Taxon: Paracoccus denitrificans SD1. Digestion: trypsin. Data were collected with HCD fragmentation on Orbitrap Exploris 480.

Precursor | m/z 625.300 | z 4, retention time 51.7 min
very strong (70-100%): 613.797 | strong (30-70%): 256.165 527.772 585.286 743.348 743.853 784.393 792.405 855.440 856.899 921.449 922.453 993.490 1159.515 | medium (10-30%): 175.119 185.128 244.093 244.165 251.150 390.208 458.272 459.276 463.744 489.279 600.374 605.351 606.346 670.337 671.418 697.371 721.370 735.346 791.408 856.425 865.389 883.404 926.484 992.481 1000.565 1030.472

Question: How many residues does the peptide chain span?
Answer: 26 residues in total.

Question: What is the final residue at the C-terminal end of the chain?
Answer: Residue: arginine (R).

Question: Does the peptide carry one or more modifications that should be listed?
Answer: Yes. Mods: deamidation on N15.

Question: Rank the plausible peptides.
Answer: GGPGLHYGGSFELGN[+0.9840]GAAASAHVSQR (98%)

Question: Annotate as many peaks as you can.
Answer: 175.119 is y1 | 244.093 is internal N[+0.9840]GA | 251.150 is internal LH | 390.208 is y3 | 463.744 is y9^2+ | 489.279 is y4 | 527.772 is y11^2+ | 585.286 is y12^2+ | 613.797 is y13^2+ | 670.337 is y14^2+ | 697.371 is y6 | 855.440 is y8 | 865.389 is b10-18 | 883.404 is b10 | 926.484 is y9 | 1030.472 is b11 | 1159.515 is b12

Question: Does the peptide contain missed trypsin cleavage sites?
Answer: None.

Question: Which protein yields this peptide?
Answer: TonB-dependent receptor (Pden_1368, A1B1S5), residues 157 to 182.